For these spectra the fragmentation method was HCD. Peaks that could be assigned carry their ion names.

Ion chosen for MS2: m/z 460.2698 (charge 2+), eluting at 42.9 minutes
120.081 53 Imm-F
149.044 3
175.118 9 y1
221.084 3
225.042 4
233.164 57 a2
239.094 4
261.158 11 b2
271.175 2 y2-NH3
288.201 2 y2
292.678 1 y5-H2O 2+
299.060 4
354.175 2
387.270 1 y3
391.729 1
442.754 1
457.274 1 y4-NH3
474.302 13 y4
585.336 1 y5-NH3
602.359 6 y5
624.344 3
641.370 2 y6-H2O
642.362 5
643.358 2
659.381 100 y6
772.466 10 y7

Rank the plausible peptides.
1) FLGQSVLR	very high

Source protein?
PRELI domain-containing protein 1, mitochondrial (PRELID1, Q9Y255), residues 5 to 12.

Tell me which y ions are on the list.
y1, y2, y3, y4, y5, y6 and y7.

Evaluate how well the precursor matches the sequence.
Error -4.0 ppm vs. calculated m/z 460.2716.